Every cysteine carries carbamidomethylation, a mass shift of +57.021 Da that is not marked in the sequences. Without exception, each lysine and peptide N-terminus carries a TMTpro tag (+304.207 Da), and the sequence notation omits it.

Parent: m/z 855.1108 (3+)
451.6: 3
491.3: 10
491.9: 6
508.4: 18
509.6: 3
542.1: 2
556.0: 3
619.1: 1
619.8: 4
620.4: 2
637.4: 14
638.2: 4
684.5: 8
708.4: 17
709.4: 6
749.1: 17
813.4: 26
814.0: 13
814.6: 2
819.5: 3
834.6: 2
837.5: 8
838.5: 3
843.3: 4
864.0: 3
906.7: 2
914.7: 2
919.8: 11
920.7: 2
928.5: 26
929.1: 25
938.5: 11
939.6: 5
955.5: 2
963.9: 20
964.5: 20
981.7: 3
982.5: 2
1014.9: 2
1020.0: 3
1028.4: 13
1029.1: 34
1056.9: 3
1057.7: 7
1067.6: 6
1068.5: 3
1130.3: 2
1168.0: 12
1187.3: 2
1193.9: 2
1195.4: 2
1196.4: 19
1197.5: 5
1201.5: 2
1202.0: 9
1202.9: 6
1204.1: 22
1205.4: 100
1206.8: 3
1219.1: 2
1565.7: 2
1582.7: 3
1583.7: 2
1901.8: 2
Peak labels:
y2 +GK 508.4
y3 +E 637.4
y4 +A 708.4
y5 +E 837.5
y6 +T 938.5
y7 +E 1067.6
y11 1582.7
b3 +KED 981.7
b4++ +E 556.0
b5++ +Q 619.8
b6++ +E 684.5
b7++ +E 749.1
b8++ +E 813.4
b9++ +T 864.0
b10++ +E 928.5
b11++ +A 963.9
b12++ +E 1028.4
b13++ +G 1056.9
y3-NH3 620.4
y5-H2O 819.5
y2-NH3 or b3++ 491.3
b10-H2O++ or b10-NH3++ 919.8
y2 iso1 509.6
y3 iso1 638.2
y4 iso1 709.4
y6 iso1 939.6
b3 iso1 982.5
y7 iso1 1068.5
y11 iso1 1583.7
Candidates, best first:
1. KEDEQEEETEAEGK, probability 99%
Modified residues: only the fixed ones; Chemical formula: C89[13C]21H178N20[15N]6O42; Intensity explained: 44%; Bonds covered: 11 of 13; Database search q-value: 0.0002; Source protein: Sodium/potassium/calcium exchanger 1 (Slc24a1, Q91WD8); Neutral mass: 2562.311 Da

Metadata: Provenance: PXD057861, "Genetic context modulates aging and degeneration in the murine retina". Sample: Mus musculus. Half retinas extracted in methanol:acetonitrile:water, protein pellets resolubilized, reduced, alkylated, trypsin digested, C18 cleaned, TMTpro 16-plex labelled with pooled carrier; nanoLC 180 min on Orbitrap Eclipse with FAIMS, SPS MS3 real-time search, positive mode. Conditions of this sample: material: retina; mixed conditions: nine mouse strains at 4, 12 and 18 months, both sexes, plus pooled carrier channel. For digestion, trypsin was used. MS/MS on Orbitrap Eclipse, fragmentation by CID. MS2 resolution: low (0.5 m/z tolerance).